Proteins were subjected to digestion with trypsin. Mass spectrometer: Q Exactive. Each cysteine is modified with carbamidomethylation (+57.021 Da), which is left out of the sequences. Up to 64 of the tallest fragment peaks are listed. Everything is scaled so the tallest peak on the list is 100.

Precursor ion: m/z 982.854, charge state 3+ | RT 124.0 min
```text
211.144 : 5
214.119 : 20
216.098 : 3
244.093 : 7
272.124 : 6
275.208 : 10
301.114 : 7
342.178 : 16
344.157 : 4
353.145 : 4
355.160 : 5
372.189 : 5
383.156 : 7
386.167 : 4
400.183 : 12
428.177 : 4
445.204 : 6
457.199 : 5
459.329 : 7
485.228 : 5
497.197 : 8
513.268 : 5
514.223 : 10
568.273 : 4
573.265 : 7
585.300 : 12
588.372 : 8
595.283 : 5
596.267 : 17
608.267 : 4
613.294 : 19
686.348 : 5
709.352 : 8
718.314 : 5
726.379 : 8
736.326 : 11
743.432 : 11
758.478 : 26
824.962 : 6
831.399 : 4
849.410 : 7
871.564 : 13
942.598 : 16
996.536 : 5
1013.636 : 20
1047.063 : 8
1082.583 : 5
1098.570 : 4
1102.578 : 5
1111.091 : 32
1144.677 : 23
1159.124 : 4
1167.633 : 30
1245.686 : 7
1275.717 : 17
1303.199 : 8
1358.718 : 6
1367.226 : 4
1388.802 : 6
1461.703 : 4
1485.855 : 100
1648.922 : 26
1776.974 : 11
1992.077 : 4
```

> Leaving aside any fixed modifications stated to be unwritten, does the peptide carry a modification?
Negative.

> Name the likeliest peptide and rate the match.
NVQDGVIGATSQQYPLMMAALGIEAIKK (99%)

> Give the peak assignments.
211.144 = PL internal, 214.119 = b2+, 216.098 = SQ internal, 244.093 = QD internal, 272.124 = DGV internal, 275.208 = y2+, 301.114 = QDG internal, 342.178 = b3+, 344.157 = SQQ internal, 400.183 = VQDG internal, 445.204 = TSQQ internal, 457.199 = b4+, 459.329 = y4+, 497.197 = b5-NH3+, 514.223 = b5+, 585.300 = a6+, 588.372 = y5+, 595.283 = b6-H2O+, 596.267 = b6-NH3+, 613.294 = b6+, 709.352 = b7-NH3+, 726.379 = b7+, 743.432 = y14++, 758.478 = y7+, 824.962 = y15++, 871.564 = y8+, 942.598 = y9+, 996.536 = y18++, 1013.636 = y10+, 1047.063 = y19++, 1082.583 = y20++, 1102.578 = y21-NH3++, 1111.091 = y21++, 1144.677 = y11+, 1159.124 = y22-NH3++, 1167.633 = y22++, 1245.686 = y24++, 1275.717 = y12+, 1303.199 = y25++, 1358.718 = y26-NH3++, 1367.226 = y26++, 1388.802 = y13+, 1461.703 = b14+, 1485.855 = y14+, 1648.922 = y15+, 1776.974 = y16+, 1992.077 = y18+